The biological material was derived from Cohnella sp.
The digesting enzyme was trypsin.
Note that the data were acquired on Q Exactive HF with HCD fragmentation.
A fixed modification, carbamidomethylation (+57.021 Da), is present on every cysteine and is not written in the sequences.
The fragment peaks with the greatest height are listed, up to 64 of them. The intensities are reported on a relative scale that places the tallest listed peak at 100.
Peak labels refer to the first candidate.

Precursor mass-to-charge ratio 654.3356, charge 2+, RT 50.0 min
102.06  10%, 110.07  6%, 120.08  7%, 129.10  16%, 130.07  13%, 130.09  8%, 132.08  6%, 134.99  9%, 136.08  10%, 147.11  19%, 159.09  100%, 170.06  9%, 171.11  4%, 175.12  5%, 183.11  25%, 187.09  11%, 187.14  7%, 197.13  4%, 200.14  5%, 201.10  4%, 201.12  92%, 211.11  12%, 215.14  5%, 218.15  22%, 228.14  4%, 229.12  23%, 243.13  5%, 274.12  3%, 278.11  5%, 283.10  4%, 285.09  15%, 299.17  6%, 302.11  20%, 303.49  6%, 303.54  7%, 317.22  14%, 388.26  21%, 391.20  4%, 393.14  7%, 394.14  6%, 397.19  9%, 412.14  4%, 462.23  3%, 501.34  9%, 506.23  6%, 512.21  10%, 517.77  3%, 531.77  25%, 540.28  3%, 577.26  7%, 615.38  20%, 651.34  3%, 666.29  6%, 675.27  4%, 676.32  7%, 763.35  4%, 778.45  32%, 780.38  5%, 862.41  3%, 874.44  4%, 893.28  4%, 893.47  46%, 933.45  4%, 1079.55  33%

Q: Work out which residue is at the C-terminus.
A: Lysine (K)

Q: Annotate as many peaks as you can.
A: 102.06 (a1), 129.10 (y1-H2O), 130.09 (y1-NH3), 136.08 (Y immonium), 147.11 (y1), 159.09 (W immonium), 171.11 (internal AV), 200.14 (y2-H2O), 201.12 (a2), 211.11 (b2-H2O), 218.15 (y2), 228.14 (internal NI), 229.12 (b2), 274.12 (internal WD-CO), 278.11 (internal YN), 299.17 (internal NIA), 302.11 (internal WD), 317.22 (y3), 388.26 (y4), 391.20 (internal YNI), 393.14 (internal DYN), 397.19 (b3-H2O), 462.23 (internal YNIA), 501.34 (y5), 506.23 (internal DYNI), 512.21 (b4-H2O), 531.77 (y9-NH3^2), 540.28 (y9^2), 615.38 (y6), 778.45 (y7), 893.47 (y8), 1079.55 (y9)

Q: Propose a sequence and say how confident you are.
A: EVWDYNIAVAK [99%]

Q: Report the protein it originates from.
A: Glycoside hydrolase (KB449_08095, A0ABT6TG67, Cohnella hashimotonis), residues 201 to 211.

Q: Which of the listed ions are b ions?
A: b2.

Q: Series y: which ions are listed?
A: y1, y2, y3, y4, y5, y6, y7, y8 and y9.